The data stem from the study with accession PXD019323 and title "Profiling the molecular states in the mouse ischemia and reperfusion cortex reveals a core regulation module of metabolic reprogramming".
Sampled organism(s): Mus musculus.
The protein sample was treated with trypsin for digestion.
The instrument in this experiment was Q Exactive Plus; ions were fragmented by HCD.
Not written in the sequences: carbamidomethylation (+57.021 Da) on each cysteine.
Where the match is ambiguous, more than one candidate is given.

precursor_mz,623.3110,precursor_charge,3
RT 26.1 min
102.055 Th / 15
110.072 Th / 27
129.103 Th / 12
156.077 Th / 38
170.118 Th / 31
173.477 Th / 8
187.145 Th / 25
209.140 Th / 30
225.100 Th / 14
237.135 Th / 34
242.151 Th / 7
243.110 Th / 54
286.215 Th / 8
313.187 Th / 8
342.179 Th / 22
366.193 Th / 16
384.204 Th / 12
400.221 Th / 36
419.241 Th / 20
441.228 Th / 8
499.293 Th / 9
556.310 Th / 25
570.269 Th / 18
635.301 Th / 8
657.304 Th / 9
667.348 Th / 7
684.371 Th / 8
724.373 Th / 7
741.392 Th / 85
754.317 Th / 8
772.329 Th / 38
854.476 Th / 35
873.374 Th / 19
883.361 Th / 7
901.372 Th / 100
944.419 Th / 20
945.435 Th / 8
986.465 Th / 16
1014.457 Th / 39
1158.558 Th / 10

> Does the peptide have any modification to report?
Yes. Present: hydroxyisobutyrylation on K13.

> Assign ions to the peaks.
y1	156.077
y2	243.110
y3	342.179
y4	556.310
y5	684.371
y6	741.392
y7	854.476
b2	237.135
b3	384.204
b4	441.228
b5	570.269
b6	657.304
b7	772.329
b8	901.372
b9	1014.457
y2-H2O	225.100
y5-NH3	667.348
b3-H2O	366.193
b7-H2O	754.317
b8-H2O	883.361
a2	209.140
a8	873.374
a9	986.465
int. GQK[+86.0368]	400.221
int. GQK[+86.0368]V	499.293
imm. E	102.055
imm. H	110.072

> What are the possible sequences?
HVFGESDELIGQK[+86.0368]VSH, very likely